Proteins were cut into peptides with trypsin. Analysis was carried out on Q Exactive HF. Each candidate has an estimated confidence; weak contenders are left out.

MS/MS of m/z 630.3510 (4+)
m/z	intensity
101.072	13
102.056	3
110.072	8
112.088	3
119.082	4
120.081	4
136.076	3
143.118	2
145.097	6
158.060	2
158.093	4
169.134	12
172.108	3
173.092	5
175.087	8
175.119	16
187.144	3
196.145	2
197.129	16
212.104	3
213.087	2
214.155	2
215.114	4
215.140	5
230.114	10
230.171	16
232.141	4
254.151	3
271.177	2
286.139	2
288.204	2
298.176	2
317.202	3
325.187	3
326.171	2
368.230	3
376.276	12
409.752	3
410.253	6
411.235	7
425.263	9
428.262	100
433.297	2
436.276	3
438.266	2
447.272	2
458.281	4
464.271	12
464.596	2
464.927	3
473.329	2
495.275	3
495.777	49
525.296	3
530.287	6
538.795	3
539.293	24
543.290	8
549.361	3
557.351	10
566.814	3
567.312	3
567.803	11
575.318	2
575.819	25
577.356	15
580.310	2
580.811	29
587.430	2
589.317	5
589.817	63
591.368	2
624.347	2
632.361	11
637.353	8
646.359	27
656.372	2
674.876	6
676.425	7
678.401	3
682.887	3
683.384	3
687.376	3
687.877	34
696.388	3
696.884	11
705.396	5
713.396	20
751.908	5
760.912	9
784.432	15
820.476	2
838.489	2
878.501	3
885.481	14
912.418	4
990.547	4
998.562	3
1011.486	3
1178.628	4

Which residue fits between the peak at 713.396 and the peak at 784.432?
Gap of 71.036 observed, consistent with residue mass 71.037 for alanine (A).

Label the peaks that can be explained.
101.07  imm Q
112.09  imm R-17
145.10  int. TA-28
158.09  y1-17
169.13  int. PV-28
173.09  int. TA
175.12  y1
187.14  int. TL-28
197.13  int. PV
212.10  int. TQ-18
213.09  int. DP
215.11  y2-17
215.14  int. TL
230.11  int. TQ
230.17  whole tag
232.14  y2
254.15  int. PVG
286.14  int. GLD
326.17  int. LDP
409.75  b3^2
410.25  y4-18
411.24  y4-17
428.26  y4
438.27  b4^2
495.78  b5^2
530.29  b6-18^2
539.29  b6^2
543.29  y5
580.81  b7-18^2
587.43  b1
589.82  b7^2
637.35  b8-18^2
646.36  b8^2
656.37  y6
687.88  b9-18^2
696.88  b9^2
713.40  y7
751.91  b10-18^2
760.91  b10^2
784.43  y8
885.48  y9
990.55  b5
998.56  y10
1178.63  b7

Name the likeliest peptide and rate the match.
1) (tmt)-K(tmt)AC(cam)GDSTLTQITAGLDPVGR | very high

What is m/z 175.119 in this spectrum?
m/z: 175.119 | Ion: y1 | Description: the last residue (R), charge 1+

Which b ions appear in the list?
b1, b3, b4, b5, b6, b7, b8, b9 and b10.

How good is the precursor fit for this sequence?
Theoretical m/z 630.3479; mass error +4.8 ppm.